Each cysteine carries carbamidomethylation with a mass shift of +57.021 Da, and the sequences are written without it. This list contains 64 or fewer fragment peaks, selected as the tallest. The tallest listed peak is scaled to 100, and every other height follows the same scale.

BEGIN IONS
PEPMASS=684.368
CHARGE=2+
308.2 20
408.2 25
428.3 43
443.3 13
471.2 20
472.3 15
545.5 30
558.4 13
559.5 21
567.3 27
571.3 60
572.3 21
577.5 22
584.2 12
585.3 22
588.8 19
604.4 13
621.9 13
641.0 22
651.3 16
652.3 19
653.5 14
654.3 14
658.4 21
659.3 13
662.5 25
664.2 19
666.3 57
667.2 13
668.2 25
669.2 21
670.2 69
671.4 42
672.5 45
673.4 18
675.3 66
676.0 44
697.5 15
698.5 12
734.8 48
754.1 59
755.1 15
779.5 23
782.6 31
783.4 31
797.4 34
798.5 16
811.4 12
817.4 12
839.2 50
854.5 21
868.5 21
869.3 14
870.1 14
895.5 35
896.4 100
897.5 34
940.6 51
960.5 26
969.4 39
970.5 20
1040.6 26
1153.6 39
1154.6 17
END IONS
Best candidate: LTLADALVYTCK
Match probability: 0.99
Modifications: only the fixed ones
Formula: C61H102N14O19S
Calculated mass: 1366.7166 Da
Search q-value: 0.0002
Protein: Cytosol aminopeptidase domain-containing protein (KP509_25G052500, A0A8T2RS95)
Taxon: Ceratopteris richardii
Residues whose order the peaks leave open: L1-T2, T10-K12
Fragment assignments: 408.2 y_3; 571.3 y_4; 670.2 y_5; 783.4 y_6; 854.5 y_7; 969.4 y_8; 1040.6 y_9; 1153.6 y_10; 577.5 y_10^2; 585.3 b_6; 797.4 b_8; 960.5 b_9; 652.3 y_5-H2O; 567.3 b_6-H2O; 779.5 b_8-H2O; 675.3 parent-H2O^2; 572.3 y_4 iso1; 798.5 b_8 iso1; 970.5 y_8 iso1; 1154.6 y_10 iso1

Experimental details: The sample under study is from Ceratopteris richardii. Frozen fronds powdered, extracted in Tris/NaCl/NP40 buffer, fractionated by SEC (BioSep SEC-s4000), SP3 bead digestion with trypsin, C18 desalting, Orbitrap Fusion data-dependent CID, 75 min gradient. The sample: run type: fraction series; material: frond extract; extract: native extract, size exclusion chromatography. Digested with trypsin. Measurements were performed with Orbitrap Fusion as the instrument. MS2 resolution: low (0.5 m/z tolerance).